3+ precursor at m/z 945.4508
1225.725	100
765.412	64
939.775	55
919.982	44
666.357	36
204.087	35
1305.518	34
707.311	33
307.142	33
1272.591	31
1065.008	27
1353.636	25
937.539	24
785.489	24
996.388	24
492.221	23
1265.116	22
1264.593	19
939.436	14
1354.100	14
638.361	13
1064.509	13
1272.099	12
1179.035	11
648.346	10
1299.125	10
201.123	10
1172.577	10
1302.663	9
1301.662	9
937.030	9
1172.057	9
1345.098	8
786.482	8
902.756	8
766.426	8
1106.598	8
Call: KYWNDC(cam)EPPDSRRPSEIVIGQC(cam)K - high, 90%
PTMs: carbamidomethylation on C6 and carbamidomethylation on C22
Mass error: +1.1 ppm
Matched intensity: 57%
Organism: Homo sapiens
Order not fixed by the main ion series: N4-D5, C6-E7, P8-D10, S11-I19, G20-Q21, C22-K23
Fragment ions:
307.14  y2
492.22  y4
707.31  b5
765.41  y13^2+
919.98  y16^2+
939.44  precursor-H2O^3+
939.78  precursor-NH3^3+
996.39  b7
1064.51  y18^2+
1065.01  y18^2+ isotope
1172.06  b19^2+
1179.04  y20^2+
1264.59  b21^2+
1272.10  y21^2+
1272.59  y21^2+ isotope
1305.52  b10
1345.10  y22-NH3^2+
1353.64  y22^2+

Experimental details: Sample origin: Homo sapiens. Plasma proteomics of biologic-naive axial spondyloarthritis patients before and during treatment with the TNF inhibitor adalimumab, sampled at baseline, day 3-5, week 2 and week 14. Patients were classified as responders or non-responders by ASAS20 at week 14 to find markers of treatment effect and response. Recorded for this sample: material: depleted plasma; time: baseline; treatment: none (pre-treatment); clinical group: axial spondyloarthritis, non-responder. The protease used was trypsin. Recorded on Q Exactive HF.